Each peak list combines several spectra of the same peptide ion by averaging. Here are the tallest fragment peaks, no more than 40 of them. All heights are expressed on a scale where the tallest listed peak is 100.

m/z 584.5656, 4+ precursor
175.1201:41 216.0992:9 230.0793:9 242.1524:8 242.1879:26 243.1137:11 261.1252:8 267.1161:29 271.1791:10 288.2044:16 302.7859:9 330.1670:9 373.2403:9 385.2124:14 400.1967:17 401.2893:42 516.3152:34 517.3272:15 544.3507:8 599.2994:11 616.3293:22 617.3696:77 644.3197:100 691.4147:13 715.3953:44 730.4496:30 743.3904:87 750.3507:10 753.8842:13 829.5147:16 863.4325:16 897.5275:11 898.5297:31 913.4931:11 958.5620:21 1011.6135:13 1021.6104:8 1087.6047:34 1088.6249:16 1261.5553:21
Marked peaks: y1+ (175.1201) | y2+ (288.2044) | y3+ (401.2893) | y4+ (516.3152) | y5+ (617.3696) | y6+ (730.4496) | y7+ (829.5147) | y8+ (958.5620) | y9+ (1087.6047) | b3+ (400.1967) | b5+ (644.3197) | b6+ (743.3904) | b8+ (913.4931) | y2-NH3+ (271.1791) | a2+ (216.0992) | a5+ (616.3293) | a6+ (715.3953) | int(ITD) (330.1670) | y4+ M+1 (517.3272) | y9+ M+1 (1088.6249)
Call: [Propionamide]-GDRPFVLGPTHEEVITDLIR
P(correct): 0.99
PTMs: propionamide on the N-terminus
Intensity explained: 70%

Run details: Organism(s): Escherichia coli. The experiment used HCD for fragmentation.